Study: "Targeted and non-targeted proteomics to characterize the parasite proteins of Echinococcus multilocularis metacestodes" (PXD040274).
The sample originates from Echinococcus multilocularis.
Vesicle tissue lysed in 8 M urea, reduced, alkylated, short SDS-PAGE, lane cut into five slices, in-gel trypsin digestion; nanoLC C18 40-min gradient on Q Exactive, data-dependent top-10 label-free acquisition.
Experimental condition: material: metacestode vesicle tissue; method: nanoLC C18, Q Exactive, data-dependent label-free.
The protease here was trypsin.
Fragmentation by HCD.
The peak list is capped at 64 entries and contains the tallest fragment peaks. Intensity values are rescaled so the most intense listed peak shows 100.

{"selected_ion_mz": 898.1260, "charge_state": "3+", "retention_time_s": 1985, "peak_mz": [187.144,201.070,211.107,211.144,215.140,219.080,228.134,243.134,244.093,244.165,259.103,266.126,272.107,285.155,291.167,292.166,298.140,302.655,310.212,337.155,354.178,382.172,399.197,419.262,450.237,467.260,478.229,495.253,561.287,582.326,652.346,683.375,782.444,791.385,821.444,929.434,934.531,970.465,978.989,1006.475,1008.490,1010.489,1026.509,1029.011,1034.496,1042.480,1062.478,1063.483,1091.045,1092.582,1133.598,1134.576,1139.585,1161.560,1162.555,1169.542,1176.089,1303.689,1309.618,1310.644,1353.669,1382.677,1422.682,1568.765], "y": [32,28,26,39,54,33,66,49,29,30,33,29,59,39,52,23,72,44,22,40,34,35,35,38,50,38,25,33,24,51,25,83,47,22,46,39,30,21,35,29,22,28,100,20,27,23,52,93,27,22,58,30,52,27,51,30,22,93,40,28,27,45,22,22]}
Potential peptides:
1. LNNGLIAGHAYSVNELEDVTYKGSK, 0.99
Formula: C118H186N32O40
Theoretical neutral mass: 2691.3504 Da
Explained intensity: 38%
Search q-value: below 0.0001
Protein: Calpain (EmuJ_000719700, A0A068YBR8)
Location: 300-324
Measured neutral mass: 2691.356 Da
Order not shown by the fragments: L1-N2, A7-G8, H9-Y11, S12-V13, N14-E15, E17-D18, G23-K25
Annotated peaks: b(2)-NH3 at 211.107; b(2) at 228.134; int. AGH at 266.126; int. NGL at 285.155; y(3) at 291.167; b(4)-NH3 at 382.172; b(4) at 399.197; y(4) at 419.262; int. TYKG at 450.237; b(5)-NH3 at 495.253; y(10)-H2O++ at 561.287; y(5) at 582.326; y(6) at 683.375; y(7) at 782.444; y(17)++ at 970.465; y(9)-H2O at 1008.490; y(9) at 1026.509; y(19)++ at 1034.496; y(20)++ at 1091.045; y(10) at 1139.585; y(22)++ at 1176.089; y(12) at 1382.677; y(14) at 1568.765